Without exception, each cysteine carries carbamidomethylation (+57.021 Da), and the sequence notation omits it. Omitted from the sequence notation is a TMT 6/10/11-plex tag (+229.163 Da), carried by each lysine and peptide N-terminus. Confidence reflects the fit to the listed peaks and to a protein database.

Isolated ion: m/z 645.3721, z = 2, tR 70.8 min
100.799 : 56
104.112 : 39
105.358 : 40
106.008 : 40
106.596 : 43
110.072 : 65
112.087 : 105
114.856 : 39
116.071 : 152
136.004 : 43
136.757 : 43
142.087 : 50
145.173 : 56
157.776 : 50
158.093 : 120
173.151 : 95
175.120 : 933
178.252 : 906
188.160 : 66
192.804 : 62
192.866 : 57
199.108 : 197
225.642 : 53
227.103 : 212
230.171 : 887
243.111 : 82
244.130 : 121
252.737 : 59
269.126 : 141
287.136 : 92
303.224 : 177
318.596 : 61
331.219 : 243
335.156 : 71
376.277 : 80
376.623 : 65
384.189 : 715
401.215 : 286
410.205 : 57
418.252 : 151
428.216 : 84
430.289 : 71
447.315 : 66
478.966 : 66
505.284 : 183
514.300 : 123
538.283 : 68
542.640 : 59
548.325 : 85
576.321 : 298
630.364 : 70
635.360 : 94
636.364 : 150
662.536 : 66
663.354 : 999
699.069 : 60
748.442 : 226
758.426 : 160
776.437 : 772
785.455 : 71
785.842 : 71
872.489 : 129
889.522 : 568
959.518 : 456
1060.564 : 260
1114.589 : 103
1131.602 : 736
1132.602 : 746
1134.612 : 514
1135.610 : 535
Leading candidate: TSSASLLPER, probability 99%
Modifications: only the fixed ones
Elemental formula: C52[13C]4H97N14[15N]O19
Calculated mass: 1288.7190 Da
Mass error: +8.3 ppm
Explained intensity: 57%
Source protein: Peptidoglycan glycosyltransferase (Dhaf_2771, B8FX76)
Precursor neutral mass: 1288.730 Da
Stretches of unproven order: P8-E9
Fragment annotation:
m/z 175.120: y1
m/z 401.215: y3
m/z 514.300: y4
m/z 785.455: y7
m/z 872.489: y8
m/z 959.518: y9
m/z 331.219: b1
m/z 418.252: b2
m/z 505.284: b3
m/z 576.321: b4
m/z 663.354: b5
m/z 776.437: b6
m/z 889.522: b7
m/z 158.093: y1-NH3
m/z 287.136: y2-NH3
m/z 384.189: y3-NH3
m/z 758.426: b6-H2O
m/z 303.224: a1
m/z 548.325: a4
m/z 635.360: a5
m/z 748.442: a6
m/z 636.364: prec-H2O++
m/z 199.108: int. PE-CO
m/z 227.103: int. PE
m/z 112.087: imm(R-NH3)
m/z 230.171: tag ion

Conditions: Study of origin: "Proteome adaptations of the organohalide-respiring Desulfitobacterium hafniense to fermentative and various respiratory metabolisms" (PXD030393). This one is from Desulfitobacterium hafniense DCB-2. The sample: strain: DCB-2; material: cells; extract: OFF-Gel peptide fraction; fraction: 08. The enzyme used for digestion was trypsin. Fragmentation was carried out by HCD, with Orbitrap Fusion Lumos as the instrument.